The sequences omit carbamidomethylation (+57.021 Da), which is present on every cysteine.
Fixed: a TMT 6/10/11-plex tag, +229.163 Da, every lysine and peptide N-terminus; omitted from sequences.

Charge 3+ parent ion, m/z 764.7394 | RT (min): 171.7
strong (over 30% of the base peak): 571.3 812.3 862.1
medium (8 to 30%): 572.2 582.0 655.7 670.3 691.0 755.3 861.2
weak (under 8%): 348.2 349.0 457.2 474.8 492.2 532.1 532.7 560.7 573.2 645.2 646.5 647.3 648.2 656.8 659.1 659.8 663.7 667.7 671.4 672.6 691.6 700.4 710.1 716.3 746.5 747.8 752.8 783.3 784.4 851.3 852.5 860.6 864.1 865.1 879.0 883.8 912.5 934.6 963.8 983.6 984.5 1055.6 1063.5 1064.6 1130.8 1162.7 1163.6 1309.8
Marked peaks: 492.2 y10²⁺; 571.3 y6; 572.2 y6+i; 582.0 b9²⁺; 655.7 b10²⁺; 670.3 y7; 671.4 y7+i; 691.0 b11²⁺; 755.3 b12²⁺; 783.3 y8; 784.4 y8+i; 812.3 b13²⁺; 861.2 b14²⁺; 912.5 y9; 983.6 y10; 1063.5 b8; 1162.7 b9
Candidates:
1) QVAMGFAEVFAELVPGGQGR: firm, 99%
Modifications: only the fixed ones
Formula: C100[13C]4H163N26[15N]O29S
Calculated monoisotopic mass: 2291.1935 Da
Precursor mass error: +1.2 ppm
Intensity explained: 64%
Backbone bonds with an ion: 7 of 19
Protein match: Structural maintenance of chromosomes protein (PAPYR_1950, A0ABQ8UV10)
Protein positions: 1068-1087
Neutral mass: 2291.196 Da

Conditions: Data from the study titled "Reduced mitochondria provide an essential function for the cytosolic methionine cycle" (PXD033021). Sample origin: Paratrimastix pyriformis. Sample conditions: material: cells; tmt channels: differential centrifugation subcellular fractions (LOPIT). Protein cleavage by trypsin. Spectra from Orbitrap Fusion, fragmentation method CID. MS2 resolution: low (0.5 m/z tolerance).